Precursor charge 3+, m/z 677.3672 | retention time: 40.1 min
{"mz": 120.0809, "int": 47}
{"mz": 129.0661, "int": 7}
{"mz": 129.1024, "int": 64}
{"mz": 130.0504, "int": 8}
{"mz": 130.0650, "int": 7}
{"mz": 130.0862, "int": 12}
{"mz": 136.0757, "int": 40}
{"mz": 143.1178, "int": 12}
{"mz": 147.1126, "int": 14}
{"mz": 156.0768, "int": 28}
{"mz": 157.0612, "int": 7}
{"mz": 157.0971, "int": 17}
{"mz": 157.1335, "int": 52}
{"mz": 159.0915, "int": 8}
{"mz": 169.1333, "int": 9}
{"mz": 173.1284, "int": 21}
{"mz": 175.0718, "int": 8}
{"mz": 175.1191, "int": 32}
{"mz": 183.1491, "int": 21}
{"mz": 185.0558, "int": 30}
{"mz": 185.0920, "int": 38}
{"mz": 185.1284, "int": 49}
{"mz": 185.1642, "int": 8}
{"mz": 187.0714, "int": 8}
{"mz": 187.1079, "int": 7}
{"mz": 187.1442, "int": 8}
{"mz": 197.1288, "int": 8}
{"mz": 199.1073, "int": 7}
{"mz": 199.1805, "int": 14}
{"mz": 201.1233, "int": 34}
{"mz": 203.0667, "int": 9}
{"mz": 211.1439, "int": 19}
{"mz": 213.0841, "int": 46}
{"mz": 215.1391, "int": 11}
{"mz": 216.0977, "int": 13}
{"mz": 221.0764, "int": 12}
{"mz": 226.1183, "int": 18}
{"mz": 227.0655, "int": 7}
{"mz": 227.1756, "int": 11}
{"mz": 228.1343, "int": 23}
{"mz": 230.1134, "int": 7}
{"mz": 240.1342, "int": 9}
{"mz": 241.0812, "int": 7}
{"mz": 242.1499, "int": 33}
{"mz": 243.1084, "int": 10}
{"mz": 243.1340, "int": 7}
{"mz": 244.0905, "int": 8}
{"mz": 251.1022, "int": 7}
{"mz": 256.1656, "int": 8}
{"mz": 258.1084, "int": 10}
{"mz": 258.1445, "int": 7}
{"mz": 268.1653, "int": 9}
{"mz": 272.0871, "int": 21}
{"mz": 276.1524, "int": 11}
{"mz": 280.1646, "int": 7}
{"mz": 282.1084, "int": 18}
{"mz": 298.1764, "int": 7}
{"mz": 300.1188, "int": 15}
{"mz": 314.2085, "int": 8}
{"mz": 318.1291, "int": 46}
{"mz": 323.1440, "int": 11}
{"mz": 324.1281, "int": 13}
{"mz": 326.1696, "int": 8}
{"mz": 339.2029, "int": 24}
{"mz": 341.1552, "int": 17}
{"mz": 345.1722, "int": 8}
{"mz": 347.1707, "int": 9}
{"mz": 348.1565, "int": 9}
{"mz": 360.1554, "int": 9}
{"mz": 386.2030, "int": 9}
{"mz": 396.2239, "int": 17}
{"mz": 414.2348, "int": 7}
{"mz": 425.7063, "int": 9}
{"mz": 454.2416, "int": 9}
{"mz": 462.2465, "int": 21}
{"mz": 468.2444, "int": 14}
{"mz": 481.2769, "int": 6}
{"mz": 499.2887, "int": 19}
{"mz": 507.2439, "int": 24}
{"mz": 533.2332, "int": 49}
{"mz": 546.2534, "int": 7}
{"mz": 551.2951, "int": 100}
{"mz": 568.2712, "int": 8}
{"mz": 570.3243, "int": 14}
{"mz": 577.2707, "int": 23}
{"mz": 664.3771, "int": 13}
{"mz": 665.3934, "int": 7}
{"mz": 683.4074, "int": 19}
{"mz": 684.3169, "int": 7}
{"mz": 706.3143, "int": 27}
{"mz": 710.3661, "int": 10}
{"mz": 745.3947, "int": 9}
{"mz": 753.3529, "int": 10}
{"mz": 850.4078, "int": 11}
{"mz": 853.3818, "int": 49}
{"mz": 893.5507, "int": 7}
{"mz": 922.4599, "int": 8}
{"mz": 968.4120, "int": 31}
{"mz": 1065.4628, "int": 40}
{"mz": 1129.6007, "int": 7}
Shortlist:
1) IAAGEKIPLSQEEIPLQGH (near certain)
PTMs: none | Elemental formula: C90H148N24O29 | Precursor mass error: -2.3 ppm | Bonds covered: 11 of 18 | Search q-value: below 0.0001 | Taxon: Mus musculus | Peptide ends: one end was not made by the enzyme | Residues the ladder does not order: I1-A2, G4-K6, P8-L9, S10-Q11, Q17-G18
Annotated peaks:
- 551.2951: y5
- 157.1335: a2
- 185.1284: b2
- 156.0768: y1
- 339.2029: internal-PLQ
- 683.4074: b7
- 396.2239: internal-PLQG
- 341.1552: y3
- 570.3243: b6
- 324.1281: y3-NH3
- 664.3771: y6
- 276.1524: y5++
- 323.1440: y3-H2O
- 258.1084: internal-AGE
- 386.2030: internal-AGEK
- 454.2416: y4
- 256.1656: b3
- 922.4599: y8
- 665.3934: b7-H2O
- 893.5507: b9
- 298.1764: internal-PLS
- 684.3169: internal-PLSQEE
- 280.1646: internal-PLS-H2O

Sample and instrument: Species sampled: Mus musculus. Digest: trypsin. Tandem mass spectra were obtained on Q Exactive HF by means of HCD fragmentation.